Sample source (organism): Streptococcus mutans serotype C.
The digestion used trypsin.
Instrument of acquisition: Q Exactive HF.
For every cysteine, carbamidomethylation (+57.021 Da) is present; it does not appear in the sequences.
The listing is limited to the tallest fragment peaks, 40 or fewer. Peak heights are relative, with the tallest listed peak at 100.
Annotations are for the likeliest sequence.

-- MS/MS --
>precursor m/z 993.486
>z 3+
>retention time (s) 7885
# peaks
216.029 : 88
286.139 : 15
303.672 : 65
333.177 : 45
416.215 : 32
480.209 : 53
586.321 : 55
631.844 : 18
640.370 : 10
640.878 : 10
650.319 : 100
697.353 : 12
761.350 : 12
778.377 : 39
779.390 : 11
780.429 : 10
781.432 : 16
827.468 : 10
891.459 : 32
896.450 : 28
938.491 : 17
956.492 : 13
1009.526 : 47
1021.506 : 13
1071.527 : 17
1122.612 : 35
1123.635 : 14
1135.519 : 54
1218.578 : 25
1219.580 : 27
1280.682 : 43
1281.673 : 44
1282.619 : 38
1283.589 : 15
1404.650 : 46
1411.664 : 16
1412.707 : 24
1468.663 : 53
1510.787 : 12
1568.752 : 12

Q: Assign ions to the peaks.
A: y3+ 333.177, y4+ 480.209, y6+ 650.319, y7+ 778.377, y8+ 891.459, y10+ 1135.519, y11+ 1282.619, y12+ 1411.664, y13+ 1468.663, b7+ 781.432, b8+ 896.450, b9+ 1009.526, b10+ 1122.612, b12+ 1280.682, b14+ 1510.787, y4-CH4SO+ 416.215, y6-CH4SO+ 586.321, y7-NH3+ 761.350, y10-CH4SO+ 1071.527, b12-H2O++ 631.844, b13-H2O++ 697.353, int. VGE 286.139

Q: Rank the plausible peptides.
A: AASIYKFDLLTGMVGEFDELQGIM[+15.9949]GEK (confident)

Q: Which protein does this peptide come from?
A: Glycine--tRNA ligase beta subunit (glyS, Q8CWY5), residues 388 to 414.

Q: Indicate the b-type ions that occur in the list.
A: b7, b8, b9, b10, b12 and b14.

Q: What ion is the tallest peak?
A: m/z 650.319 is identified as y6+, representing the last 6 residues (GIMGEK), charge 1+.

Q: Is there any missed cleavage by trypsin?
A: Total missed: 1 (after K6).